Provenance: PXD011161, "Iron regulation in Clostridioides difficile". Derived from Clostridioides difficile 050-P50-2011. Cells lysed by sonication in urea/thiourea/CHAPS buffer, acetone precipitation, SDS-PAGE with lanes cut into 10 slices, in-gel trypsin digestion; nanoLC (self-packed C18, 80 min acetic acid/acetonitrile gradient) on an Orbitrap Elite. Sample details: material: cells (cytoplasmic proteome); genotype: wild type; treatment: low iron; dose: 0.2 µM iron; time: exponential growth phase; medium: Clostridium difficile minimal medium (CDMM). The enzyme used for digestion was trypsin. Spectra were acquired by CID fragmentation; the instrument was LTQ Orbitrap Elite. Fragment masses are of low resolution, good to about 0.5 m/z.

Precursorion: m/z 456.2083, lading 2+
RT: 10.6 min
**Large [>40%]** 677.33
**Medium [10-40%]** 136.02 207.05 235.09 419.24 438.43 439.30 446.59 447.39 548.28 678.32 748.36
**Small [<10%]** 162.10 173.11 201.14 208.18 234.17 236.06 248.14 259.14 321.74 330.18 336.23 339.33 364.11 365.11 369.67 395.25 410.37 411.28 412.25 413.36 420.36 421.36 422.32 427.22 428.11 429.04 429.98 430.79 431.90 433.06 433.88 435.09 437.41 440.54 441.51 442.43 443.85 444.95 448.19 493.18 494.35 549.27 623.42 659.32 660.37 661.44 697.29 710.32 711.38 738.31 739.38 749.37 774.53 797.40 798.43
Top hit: YAEEGNTK
Certainty: high
Mass error: -1.3 ppm
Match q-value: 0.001
Neutral mass: 910.402 Da
Order not fixed by the main ion series: G5-K8
Peak assignments:
677.33	y6
447.39	p-H2O 2+
235.09	b2
207.05	a2
678.32	y6 isotope
548.28	y5
419.24	y4
748.36	y7
364.11	b3
493.18	b4
659.32	y6-H2O
749.37	y7 isotope
420.36	y4 isotope
549.27	y5 isotope
494.35	b4 isotope
365.11	b3 isotope